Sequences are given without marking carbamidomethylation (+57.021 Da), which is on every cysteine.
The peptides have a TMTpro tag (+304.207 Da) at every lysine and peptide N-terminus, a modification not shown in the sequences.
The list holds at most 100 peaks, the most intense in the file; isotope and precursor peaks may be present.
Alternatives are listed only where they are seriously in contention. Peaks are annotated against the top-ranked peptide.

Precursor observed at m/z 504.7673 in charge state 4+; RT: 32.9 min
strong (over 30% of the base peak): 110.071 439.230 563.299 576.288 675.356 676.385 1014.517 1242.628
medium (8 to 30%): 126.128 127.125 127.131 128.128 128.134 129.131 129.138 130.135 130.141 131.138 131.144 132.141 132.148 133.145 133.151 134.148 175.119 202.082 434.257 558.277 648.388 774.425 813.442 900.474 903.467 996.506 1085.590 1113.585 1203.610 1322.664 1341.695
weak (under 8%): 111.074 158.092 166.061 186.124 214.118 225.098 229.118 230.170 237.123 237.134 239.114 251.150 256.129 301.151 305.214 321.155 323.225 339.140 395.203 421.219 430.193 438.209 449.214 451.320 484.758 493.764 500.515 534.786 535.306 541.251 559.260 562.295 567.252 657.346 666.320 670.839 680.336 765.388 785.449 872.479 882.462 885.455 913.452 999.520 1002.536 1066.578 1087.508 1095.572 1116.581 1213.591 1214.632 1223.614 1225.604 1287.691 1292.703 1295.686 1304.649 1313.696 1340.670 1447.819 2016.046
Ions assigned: imm H 110.071, imm H isotope 111.074, tag reporter 126.128, tag reporter 127.125, tag reporter 127.131, tag reporter 128.128, tag reporter 128.134, tag reporter 129.131, tag reporter 129.138, tag reporter 130.135, tag reporter 130.141, tag reporter 131.138, tag reporter 131.144, tag reporter 132.141, tag reporter 132.148, tag reporter 133.145, tag reporter 133.151, tag reporter 134.148, y1-NH3 158.092, y1 175.119, int. NV-CO 186.124, int. SN 202.082, int. NV 214.118, int. HS 225.098, int. VE 229.118, int. VH 237.134, int. HT 239.114, int. IH 251.150, int. SNV 301.151, tag ion 305.214, y2-NH3 321.155, int. HSN 339.140, y3-H2O 421.219, int. SNVE 430.193, b1 434.257, int. HSNV 438.209, y3 439.230, precursor-NH3++++ 500.515, a2 535.306, y4-H2O 558.277, y4-NH3 559.260, b2 563.299, y4 576.288, a3 648.388, y5-H2O 657.346, y11++ 670.839, y5 675.356, b3 676.385, y6 774.425, a4 785.449, b4 813.442, a5 872.479, b5-H2O 882.462, y7-H2O 885.455, b5 900.474, y7 903.467, b6-H2O 996.506, y8 1002.536, b6 1014.517, a7 1085.590, b7-H2O 1095.572, b7 1113.585, y9 1116.581, y10 1203.610, a8 1214.632, b8-NH3 1225.604, b8 1242.628, a9 1313.696, y11-H2O 1322.664, y11 1340.670, b9 1341.695, precursor 2016.046
Proposed peptide: EEIHSNVEVVHTYR
Confidence in the match: 99%
Also possible: none
PTMs: only the fixed ones
Molecular formula: C82[13C]7H139N23[15N]2O28
Calculated mass: 2015.0397 Da
Precursor mass error: +0.2 ppm
Explained intensity: 93%
Backbone bonds with an ion: 12 of 13
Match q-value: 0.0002
Precursor neutral mass: 2015.040 Da
Order not fixed by the main ion series: T12-Y13

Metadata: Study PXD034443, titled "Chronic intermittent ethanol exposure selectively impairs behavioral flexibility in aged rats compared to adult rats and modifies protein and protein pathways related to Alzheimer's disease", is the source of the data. Source species: Rattus norvegicus. Conditions of this sample: material: hippocampus; time: young adult (8 weeks old at start); tmt mix: ethanol gavage and water gavage rats; fraction: 23. Proteolysis was carried out with trypsin. The data come from Q Exactive HF.